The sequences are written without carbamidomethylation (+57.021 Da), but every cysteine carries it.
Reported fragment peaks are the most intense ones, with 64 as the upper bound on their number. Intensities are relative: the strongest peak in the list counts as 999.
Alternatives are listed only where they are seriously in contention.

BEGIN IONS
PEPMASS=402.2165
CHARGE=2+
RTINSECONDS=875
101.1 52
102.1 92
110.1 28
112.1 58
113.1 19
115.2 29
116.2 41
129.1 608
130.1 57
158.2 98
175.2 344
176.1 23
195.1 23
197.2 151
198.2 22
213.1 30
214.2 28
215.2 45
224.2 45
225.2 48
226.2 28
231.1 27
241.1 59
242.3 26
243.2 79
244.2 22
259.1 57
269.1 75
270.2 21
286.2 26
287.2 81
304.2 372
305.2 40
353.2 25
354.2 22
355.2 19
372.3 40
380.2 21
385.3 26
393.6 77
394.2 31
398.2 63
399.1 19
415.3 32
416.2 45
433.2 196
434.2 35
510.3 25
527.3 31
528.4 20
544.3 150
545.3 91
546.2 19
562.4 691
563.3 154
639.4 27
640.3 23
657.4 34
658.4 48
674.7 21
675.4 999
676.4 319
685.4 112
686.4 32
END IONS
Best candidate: QSAQELK
Certainty: 70%
Other candidates: AGLQTADK (10%)
More than one sequence is compatible with the scan.
Annotation (first sequence): 675.4 y6; 287.2 b3; 415.3 b4; 544.3 b5; 129.1 y1-18; 243.2 y2-17; 658.4 y6-17; 269.1 b3-18; 398.2 b4-17; 527.3 b5-17; 639.4 b6-18; 101.1 a1; 399.1 b4-17+i; 676.4 y6+i

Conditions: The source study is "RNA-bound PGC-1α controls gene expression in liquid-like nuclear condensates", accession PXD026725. Organism: Mus musculus. The study asks how the C-terminal domain of the transcriptional coactivator PGC-1α binds RNA and assembles protein complexes in muscle cells. Recombinant His-tagged PGC-1α CTD was used to pull down interacting proteins from C2C12 myotube nuclear extracts, with or without RNase treatment, against no-bait controls; TMT proteomics was also performed. The digesting enzyme was trypsin. Low-resolution MS/MS; allow 0.5 m/z on fragment masses.